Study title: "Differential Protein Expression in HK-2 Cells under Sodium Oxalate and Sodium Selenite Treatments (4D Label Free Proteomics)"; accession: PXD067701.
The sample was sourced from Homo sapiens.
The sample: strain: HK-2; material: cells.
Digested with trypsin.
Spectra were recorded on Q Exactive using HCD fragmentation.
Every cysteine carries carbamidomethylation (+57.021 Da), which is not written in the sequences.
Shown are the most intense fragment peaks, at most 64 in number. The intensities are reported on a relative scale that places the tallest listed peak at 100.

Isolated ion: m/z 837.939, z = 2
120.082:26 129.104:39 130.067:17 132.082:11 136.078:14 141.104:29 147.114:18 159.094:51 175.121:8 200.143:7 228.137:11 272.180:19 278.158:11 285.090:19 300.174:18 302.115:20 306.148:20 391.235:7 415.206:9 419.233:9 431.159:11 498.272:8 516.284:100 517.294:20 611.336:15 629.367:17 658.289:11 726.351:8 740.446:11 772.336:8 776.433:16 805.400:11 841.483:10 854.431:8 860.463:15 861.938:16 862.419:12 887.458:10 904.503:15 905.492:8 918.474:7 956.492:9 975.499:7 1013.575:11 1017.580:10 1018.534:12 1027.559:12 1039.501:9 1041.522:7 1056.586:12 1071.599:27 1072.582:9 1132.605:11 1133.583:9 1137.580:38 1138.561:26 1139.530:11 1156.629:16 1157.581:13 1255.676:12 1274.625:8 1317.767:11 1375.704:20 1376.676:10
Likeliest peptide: IWDQDIQFLPGSQK (prob. 99%)
Matched intensity: 40%
Bond coverage: 10 of 13
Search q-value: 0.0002
Species: Homo sapiens
Neutral mass: 1673.863 Da
Peptide ends: one end was not made by the enzyme
Stretches of unproven order: I1-W2, G11-Q13
Peak annotations:
- imm. F, 120.082
- y1-H2O, 129.104
- y1, 147.114
- imm. W, 159.094
- a2, 272.180
- b2, 300.174
- b3, 415.206
- y4, 419.233
- y5-H2O, 498.272
- y5, 516.284
- y6, 629.367
- b5, 658.289
- y7, 776.433
- y8-NH3, 887.458
- y8, 904.503
- y9, 1017.580
- y10, 1132.605
- y12, 1375.704